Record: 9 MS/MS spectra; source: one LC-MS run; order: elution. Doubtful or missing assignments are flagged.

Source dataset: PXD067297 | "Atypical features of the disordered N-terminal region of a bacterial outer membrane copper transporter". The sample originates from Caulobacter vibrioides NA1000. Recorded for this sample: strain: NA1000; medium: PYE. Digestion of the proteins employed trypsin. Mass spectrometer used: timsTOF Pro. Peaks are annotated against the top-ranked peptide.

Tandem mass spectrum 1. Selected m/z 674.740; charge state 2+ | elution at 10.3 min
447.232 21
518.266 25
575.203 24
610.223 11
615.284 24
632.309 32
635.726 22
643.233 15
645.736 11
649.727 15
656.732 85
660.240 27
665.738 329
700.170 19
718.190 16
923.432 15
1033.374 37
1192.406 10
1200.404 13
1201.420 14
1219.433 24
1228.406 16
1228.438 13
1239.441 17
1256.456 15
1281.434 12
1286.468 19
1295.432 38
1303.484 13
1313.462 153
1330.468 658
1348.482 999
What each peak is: 447.232: y5, 518.266: y6 +A, 632.309: y7 +N, 923.432: y9 +YQ, 1219.433: y12 +AD[Cation:Fe]G, 610.223: y12^2, 615.284: y7-NH3, 1201.420: y12-H2O, 665.738: p-H2O^2, 1348.482: p
Candidate: EADGYQNAGASGR, carrying an iron(III) ion in place of three protons (+52.911 Da) at an undetermined site
Estimated confidence: 0.40
Also possible: other - 0.60
Neutral mass: 1347.465 Da

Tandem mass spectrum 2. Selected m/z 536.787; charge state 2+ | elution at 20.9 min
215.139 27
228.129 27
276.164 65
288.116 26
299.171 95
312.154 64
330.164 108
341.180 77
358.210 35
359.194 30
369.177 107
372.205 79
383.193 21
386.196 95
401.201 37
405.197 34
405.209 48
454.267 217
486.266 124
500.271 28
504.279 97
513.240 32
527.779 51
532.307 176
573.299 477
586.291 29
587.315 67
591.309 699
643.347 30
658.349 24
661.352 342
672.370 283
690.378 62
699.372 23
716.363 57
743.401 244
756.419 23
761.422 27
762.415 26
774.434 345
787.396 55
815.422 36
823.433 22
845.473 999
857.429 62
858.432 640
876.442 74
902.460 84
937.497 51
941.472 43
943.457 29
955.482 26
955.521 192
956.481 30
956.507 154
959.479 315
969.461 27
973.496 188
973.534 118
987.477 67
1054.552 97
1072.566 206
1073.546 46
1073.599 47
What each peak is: 276.164: y2 +TR, 405.209: y3 +E, 504.279: y4 +V, 573.299: y5 +S[Dehydrated], 672.370: y6 +V, 743.401: y7 +A, 372.205: y7^2, 858.432: y8 +D, 959.479: y9 +T, 215.139: b2 +LT, 330.164: b3 +D, 401.201: b4 +A, 500.271: b5 +V, 486.266: y4-H2O, 941.472: y9-H2O, 312.154: b3-H2O, 383.193: b4-H2O, 527.779: p-H2O^2, 1072.566: p
Candidate: LTDAVS[Dehydrated]VETR
Estimated confidence: 0.85
Also possible: other - 0.15
Modified residues: dehydration on S6 | Monoisotopic mass: 1071.5560 Da | Backbone bonds with an ion: 8 of 9 | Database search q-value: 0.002 | Protein: Vitamin B12 receptor (CCNA_01826, A0A0H3C7I0) | Protein's organism: Caulobacter vibrioides | Neutral mass: 1071.559 Da

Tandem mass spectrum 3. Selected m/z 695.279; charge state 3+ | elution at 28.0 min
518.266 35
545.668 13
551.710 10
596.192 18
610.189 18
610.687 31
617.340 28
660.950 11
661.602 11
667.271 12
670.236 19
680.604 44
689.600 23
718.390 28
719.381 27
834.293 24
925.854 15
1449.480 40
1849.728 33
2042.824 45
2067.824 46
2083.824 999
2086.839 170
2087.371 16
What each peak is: 518.266: y5, 617.340: y6 +V, 718.390: y7 +T, 1849.728: y17, 1449.480: b13-H2O, 689.600: p-NH3^3, 2083.824: p
Candidate: YADNGSEDAEEFTVTANGR, carrying a potassium ion in place of a proton (+37.956 Da) at an undetermined site
Estimated confidence: 0.40
Also possible: other - 0.60
Neutral mass: 2082.815 Da

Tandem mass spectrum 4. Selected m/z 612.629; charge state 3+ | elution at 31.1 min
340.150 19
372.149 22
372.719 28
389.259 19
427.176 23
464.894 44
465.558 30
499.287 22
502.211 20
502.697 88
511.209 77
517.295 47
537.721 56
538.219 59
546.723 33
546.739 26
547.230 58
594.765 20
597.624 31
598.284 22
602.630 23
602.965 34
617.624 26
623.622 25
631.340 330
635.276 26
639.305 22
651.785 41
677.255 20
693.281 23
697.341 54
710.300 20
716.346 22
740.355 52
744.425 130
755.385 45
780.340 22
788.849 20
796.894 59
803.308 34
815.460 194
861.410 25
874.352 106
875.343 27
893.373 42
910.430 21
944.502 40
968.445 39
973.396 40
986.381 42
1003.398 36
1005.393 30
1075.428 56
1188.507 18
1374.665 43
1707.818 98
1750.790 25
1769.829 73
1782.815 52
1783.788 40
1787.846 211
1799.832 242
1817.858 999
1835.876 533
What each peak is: nothing assigned
Candidate: unknown
Neutral mass: 1834.865 Da

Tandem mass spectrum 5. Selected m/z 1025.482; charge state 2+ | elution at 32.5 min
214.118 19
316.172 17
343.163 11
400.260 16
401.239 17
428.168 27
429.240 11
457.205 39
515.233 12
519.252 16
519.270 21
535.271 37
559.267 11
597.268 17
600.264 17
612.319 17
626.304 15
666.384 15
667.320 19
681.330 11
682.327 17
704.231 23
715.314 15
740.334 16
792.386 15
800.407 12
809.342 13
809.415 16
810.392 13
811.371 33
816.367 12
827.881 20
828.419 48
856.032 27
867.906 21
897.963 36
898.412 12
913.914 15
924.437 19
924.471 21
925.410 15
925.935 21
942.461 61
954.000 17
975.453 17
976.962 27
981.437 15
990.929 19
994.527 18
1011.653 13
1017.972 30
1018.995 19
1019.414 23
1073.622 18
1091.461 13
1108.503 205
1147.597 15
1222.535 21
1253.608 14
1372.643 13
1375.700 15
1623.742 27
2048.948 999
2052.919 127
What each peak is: 681.330: y6, 1108.503: y10, 1222.535: y11 +N, 811.371: y16^2, 867.906: y17^2 +I, 925.410: y18^2 +N[Deamidated], 429.240: b4, 715.314: b8, 828.419: b9 +L, 942.461: b10 +N, 1091.461: y10-NH3, 810.392: b9-H2O, 924.437: b10-H2O, 401.239: a4
Candidate: VTN[Deamidated]IGGDGLNPNTDFSQGSR
Estimated confidence: 0.75
Also possible: other - 0.25
Neutral mass: 2048.949 Da

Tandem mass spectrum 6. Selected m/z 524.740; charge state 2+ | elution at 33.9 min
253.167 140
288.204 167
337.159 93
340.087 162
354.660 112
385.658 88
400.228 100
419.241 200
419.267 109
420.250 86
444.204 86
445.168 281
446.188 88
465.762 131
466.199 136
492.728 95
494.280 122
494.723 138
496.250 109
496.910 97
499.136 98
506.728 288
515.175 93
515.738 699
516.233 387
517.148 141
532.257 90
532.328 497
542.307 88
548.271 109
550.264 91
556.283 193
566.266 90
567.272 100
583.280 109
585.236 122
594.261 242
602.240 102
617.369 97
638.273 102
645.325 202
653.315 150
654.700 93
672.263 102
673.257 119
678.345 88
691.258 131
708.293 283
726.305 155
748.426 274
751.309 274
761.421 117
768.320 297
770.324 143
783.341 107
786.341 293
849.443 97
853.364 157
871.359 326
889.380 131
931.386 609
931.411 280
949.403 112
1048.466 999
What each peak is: 288.204: y2 +LR, 419.241: y3 +M, 532.328: y4 +L, 786.341: y6 +DD[Cation:Al], 949.403: y7 +Y, 517.148: b4, 768.320: y6-H2O, 931.386: y7-H2O, 466.199: y7-H2O^2, 499.136: b4-H2O, 515.738: p-H2O^2, 516.233: p-NH3^2, 1048.466: p
Candidate: VYDDLMLR + an aluminium ion in place of three protons (+23.958 Da) (site open)
Estimated confidence: 0.90
Protein: TonB-dependent receptor (CCNA_02910, A0A0H3CBS1) | Protein's organism: Caulobacter vibrioides | Neutral mass: 1047.465 Da

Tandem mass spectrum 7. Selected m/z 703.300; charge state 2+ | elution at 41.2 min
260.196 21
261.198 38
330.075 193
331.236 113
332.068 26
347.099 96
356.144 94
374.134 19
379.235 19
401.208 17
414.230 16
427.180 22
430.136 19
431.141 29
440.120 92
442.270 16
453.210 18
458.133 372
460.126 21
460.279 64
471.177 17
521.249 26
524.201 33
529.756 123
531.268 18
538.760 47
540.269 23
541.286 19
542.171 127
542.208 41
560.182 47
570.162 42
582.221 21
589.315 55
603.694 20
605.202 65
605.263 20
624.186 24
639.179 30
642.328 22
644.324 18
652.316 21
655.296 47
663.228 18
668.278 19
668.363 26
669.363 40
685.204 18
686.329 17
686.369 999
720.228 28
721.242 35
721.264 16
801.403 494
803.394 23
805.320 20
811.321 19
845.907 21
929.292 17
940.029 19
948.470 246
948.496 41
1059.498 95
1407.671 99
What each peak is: 260.196: y2 +LK, 331.236: y3 +A, 460.279: y4 +E, 589.315: y5 +E, 686.369: y6 +P, 801.403: y7 +D, 401.208: y7^2, 948.470: y8 +F, 538.760: y9^2 +Q, 330.075: b3 +C[Pyro-carbamidomethyl]GE, 458.133: b4 +Q, 605.202: b5 +F, 720.228: b6 +D, 442.270: y4-H2O, 668.363: y6-H2O, 1059.498: y9-NH3, 529.756: y9-H2O^2, 440.120: b4-H2O, 929.292: b8-NH3, 430.136: a4, 356.144: internal-PEE, 427.180: internal-PEEA, 540.269: internal-PEEAL
Candidate: C[Pyro-carbamidomethyl]GEQFDPEEALK
Estimated confidence: 0.70
Also possible: other - 0.30
Neutral mass: 1404.585 Da

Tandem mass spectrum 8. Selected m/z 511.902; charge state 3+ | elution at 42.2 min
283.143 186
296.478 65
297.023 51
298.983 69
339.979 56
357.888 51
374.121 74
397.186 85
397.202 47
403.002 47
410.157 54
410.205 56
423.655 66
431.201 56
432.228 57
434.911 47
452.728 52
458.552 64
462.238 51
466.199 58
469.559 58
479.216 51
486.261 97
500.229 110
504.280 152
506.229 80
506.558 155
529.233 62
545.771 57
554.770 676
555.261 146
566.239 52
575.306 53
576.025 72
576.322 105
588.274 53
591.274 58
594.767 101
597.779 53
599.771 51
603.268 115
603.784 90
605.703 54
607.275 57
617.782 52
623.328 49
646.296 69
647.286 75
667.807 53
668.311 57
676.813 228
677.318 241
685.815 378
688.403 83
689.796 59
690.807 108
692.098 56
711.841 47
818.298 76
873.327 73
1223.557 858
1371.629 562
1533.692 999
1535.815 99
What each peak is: 504.280: y4, 575.306: y5 +A, 688.403: y6 +I, 554.770: y10^2, 1223.557: y11 +D, 685.815: y12^2 +F, 486.261: y4-H2O, 545.771: y10-H2O^2, 603.268: y11-H2O^2, 676.813: y12-H2O^2, 283.143: a2, 506.229: p-NH3^3, 1533.692: p, 677.318: y12-H2O^2 13C
Candidate: YFDGEPVIAEISR with a calcium ion in place of two protons (+37.947 Da); the site is not settled
Estimated confidence: 0.90
Protein: Small ribosomal subunit protein uS8 (rpsH, B8H4E8) | Protein's organism: Caulobacter vibrioides | Neutral mass: 1532.684 Da

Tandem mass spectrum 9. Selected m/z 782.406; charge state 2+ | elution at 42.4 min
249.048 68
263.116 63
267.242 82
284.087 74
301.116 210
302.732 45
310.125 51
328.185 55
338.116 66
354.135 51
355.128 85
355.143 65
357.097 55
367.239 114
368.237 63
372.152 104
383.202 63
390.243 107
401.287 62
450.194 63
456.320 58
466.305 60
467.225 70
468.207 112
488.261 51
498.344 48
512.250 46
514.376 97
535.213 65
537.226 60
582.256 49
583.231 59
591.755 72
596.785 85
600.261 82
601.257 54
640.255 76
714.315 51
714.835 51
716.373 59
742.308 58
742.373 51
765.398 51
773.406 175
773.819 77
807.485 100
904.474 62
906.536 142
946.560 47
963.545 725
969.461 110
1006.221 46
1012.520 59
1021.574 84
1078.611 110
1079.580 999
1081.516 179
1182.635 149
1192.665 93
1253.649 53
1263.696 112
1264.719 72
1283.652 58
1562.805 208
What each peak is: 401.287: y3 +LIR, 514.376: y4 +I, 1079.580: y9, 1192.665: y10 +L, 1263.696: y11 +A, 301.116: b3 +NGE, 372.152: b4 +A, 600.261: b6 +LD, 716.373: y13-H2O^2, 284.087: b3-NH3, 355.128: b4-NH3, 467.225: b5-H2O, 468.207: b5-NH3, 582.256: b6-H2O, 583.231: b6-NH3, 640.255: b7-NH3, 773.406: p-H2O^2, 390.243: internal-YIL
Candidate: NGEALDGTQ[Deamidated]YILIR
Estimated confidence: 0.65
Also possible: other - 0.35
Neutral mass: 1562.797 Da